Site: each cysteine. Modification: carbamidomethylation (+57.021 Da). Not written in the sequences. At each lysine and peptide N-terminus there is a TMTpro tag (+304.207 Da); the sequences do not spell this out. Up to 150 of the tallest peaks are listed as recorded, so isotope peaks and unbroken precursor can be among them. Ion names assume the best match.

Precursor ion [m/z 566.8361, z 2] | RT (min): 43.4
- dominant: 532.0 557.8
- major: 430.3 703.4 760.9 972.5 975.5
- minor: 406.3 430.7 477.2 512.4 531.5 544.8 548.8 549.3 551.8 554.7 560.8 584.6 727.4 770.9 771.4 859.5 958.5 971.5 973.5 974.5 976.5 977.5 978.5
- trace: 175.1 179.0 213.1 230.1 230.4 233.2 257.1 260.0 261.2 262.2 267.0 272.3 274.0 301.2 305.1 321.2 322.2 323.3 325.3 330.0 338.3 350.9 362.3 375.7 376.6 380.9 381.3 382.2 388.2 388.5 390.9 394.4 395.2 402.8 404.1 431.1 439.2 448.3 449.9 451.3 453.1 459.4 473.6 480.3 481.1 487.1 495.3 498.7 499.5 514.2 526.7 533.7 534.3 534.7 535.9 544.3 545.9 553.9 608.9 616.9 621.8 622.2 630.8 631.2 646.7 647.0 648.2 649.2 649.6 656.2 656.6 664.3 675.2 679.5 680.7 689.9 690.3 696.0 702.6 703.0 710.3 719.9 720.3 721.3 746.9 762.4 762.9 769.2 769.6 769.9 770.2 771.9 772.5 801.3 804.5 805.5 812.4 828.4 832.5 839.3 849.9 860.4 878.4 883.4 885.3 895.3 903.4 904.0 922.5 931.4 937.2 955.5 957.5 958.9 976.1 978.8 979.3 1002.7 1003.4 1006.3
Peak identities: 557.8: parent-H2O^2, 703.4: b4, 430.3: y4, 958.5: b7, 477.2: b2, 859.5: b6, 406.3: b1, 727.4: y7, 175.1: y1, 860.4: b6 13C
Call: TAPEGVVR [high]
Modified residues: only the fixed ones | Molecular formula: C43[13C]7H86N12[15N]2O15 | Monoisotopic mass: 1131.6573 Da | Intensity explained: 20% | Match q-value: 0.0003 | Observed mass: 1131.658 Da | Residues whose order the peaks leave open: P3-E4, G5-V6

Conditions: The sample originates from Streptomyces formicae. Sample details: material: whole-cell biomass; medium: SFM agar; time: 5 days growth. Protease: trypsin. Fragmentation by CID; spectra measured on Orbitrap Eclipse. Fragments were measured at unit resolution, so match them within 0.5 m/z.